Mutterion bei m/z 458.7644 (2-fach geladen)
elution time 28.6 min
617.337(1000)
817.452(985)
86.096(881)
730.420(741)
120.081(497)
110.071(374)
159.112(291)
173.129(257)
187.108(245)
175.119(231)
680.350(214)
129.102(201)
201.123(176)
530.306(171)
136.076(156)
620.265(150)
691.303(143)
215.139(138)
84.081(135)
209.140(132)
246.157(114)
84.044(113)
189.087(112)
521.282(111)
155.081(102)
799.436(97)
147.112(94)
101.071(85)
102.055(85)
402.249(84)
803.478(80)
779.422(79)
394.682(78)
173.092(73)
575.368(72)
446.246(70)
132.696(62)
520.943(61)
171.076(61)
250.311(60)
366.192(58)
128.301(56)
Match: VSLSQNLR
Conf.: 99%
Modifications: none | Molecular formula: C38H69N13O13 | Calculated monoisotopic mass: 915.5138 Da | Error: +0.5 ppm | Intensity explained: 60% | Bonds covered: 6 of 7 | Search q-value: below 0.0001 | Source protein: CCR4-Not complex component, Not1 protein (TGME49_291140, S8F3L0) | Position in protein: 1181-1188
What each peak is:
| m/z | ion |
|---|---|
| 617.337 | y5 |
| 817.452 | y7 |
| 86.096 | L/I immonium |
| 730.420 | y6 |
| 159.112 | a2 |
| 173.129 | internal SL-CO |
| 187.108 | b2 |
| 175.119 | y1 |
| 201.123 | internal SL |
| 530.306 | y4 |
| 84.044 | Q-NH3 immonium |
| 799.436 | y7-H2O |
| 101.071 | Q immonium |
| 402.249 | y3 |

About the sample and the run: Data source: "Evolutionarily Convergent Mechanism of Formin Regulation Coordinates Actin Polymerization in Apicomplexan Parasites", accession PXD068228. The sample comes from Toxoplasma gondii ME49. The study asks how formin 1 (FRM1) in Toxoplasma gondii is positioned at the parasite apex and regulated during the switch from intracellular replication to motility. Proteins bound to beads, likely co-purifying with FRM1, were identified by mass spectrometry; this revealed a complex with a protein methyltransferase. The sample: strain: ME49; extract: in-gel tryptic digest. The peptides come from proteins digested with trypsin. Acquisition was done on Orbitrap Eclipse.